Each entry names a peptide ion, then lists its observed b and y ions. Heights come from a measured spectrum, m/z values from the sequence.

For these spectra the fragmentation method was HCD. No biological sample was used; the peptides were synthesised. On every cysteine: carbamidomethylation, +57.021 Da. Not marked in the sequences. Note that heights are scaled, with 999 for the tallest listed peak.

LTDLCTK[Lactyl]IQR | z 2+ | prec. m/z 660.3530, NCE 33
<pre>
{175.119, 940} (y(1))
{215.139, 473} (b(2))
{303.178, 330} (y(2))
{330.166, 719} (b(3))
{359.216, 85} (y(5)++)
{416.262, 474} (y(3))
{616.378, 421} (y(4))
{717.425, 999} (y(5))
{1145.587, 96} (b(9))
</pre>

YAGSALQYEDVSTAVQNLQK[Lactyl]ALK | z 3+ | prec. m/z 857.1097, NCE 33
<pre>
{147.113, 999} (y(1))
{235.108, 219} (b(2))
{260.197, 342} (y(2))
{331.234, 192} (y(3))
{531.350, 333} (y(4))
{563.282, 292} (b(6))
{659.409, 235} (y(5))
{691.341, 376} (b(7))
{772.493, 326} (y(6))
{854.404, 176} (b(8))
{886.536, 738} (y(7))
{1014.594, 584} (y(8))
{1098.474, 517} (b(10))
{1113.663, 308} (y(9))
{1155.566, 160} (b(21)++)
{1184.700, 167} (y(10))
{1203.629, 144} (y(22)++)
</pre>

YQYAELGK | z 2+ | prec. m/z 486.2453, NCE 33
<pre>
{147.113, 195} (y(1))
{204.134, 468} (y(2))
{292.129, 406} (b(2))
{317.218, 562} (y(3))
{340.684, 7} (y(6)++)
{446.261, 230} (y(4))
{455.193, 28} (b(3))
{517.298, 354} (y(5))
{680.361, 999} (y(6))
{808.420, 131} (y(7))
</pre>

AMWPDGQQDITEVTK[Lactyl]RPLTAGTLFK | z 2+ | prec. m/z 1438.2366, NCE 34
<pre>
{147.113, 431} (y(1))
{203.085, 313} (b(2))
{294.181, 914} (y(2))
{389.164, 294} (b(3))
{407.265, 265} (y(3))
{565.334, 470} (y(5))
{636.372, 478} (y(6))
{737.419, 297} (y(7))
{947.556, 517} (y(9))
{1103.657, 409} (y(10))
{1404.821, 999} (y(12))
{1503.889, 417} (y(13))
{1632.932, 262} (y(14))
{1733.980, 606} (y(15))
</pre>

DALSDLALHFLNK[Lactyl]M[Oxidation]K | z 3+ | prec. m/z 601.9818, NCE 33
<pre>
{147.113, 125} (y(1))
{187.071, 999} (b(2))
{294.148, 201} (y(2))
{300.155, 304} (b(3))
{387.187, 519} (b(4))
{494.264, 101} (y(3))
{502.214, 11} (b(5))
{503.263, 346} (y(7)++)
{559.805, 131} (y(8)++)
{595.324, 173} (y(9)++)
{608.307, 201} (y(4))
{651.866, 252} (y(10)++)
{709.379, 232} (y(11)++)
{721.391, 754} (y(5))
{752.895, 808} (y(12)++)
{809.437, 286} (y(13)++)
{868.460, 468} (y(6))
{1005.519, 533} (y(7))
{1118.603, 196} (y(8))
{1189.640, 108} (y(9))
{1302.724, 13} (y(10))
</pre>

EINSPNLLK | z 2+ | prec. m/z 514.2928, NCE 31
<pre>
{147.113, 500} (y(1))
{243.134, 195} (b(2))
{244.166, 25} (y(4)++)
{260.197, 202} (y(2))
{292.692, 48} (y(5)++)
{336.208, 30} (y(6)++)
{357.177, 42} (b(3))
{373.281, 116} (y(3))
{444.209, 38} (b(4))
{487.324, 61} (y(4))
{584.377, 999} (y(5))
{655.305, 9} (b(6))
{671.409, 396} (y(6))
{785.452, 837} (y(7))
{881.473, 9} (b(8))
{898.536, 28} (y(8))
</pre>

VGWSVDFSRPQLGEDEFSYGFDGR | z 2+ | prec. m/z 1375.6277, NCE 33
<pre>
{175.119, 109} (y(1))
{232.140, 999} (y(2))
{343.176, 25} (b(3))
{347.167, 31} (y(3))
{430.208, 39} (b(4))
{494.236, 27} (y(4))
{551.257, 58} (y(5))
{714.321, 50} (y(6))
{801.353, 51} (y(7))
{936.929, 32} (y(16)++)
{948.421, 137} (y(8))
{980.445, 33} (y(17)++)
{1034.505, 117} (b(9))
{1053.979, 539} (y(18)++)
{1077.464, 307} (y(9))
{1111.493, 29} (y(19)++)
{1192.491, 81} (y(10))
{1259.617, 29} (b(11))
{1372.701, 20} (b(12))
{1378.555, 52} (y(12))
{1429.722, 22} (b(13))
{1491.639, 54} (y(13))
{1558.765, 33} (b(14))
{1673.792, 192} (b(15))
{1716.750, 145} (y(15))
{1802.834, 42} (b(16))
</pre>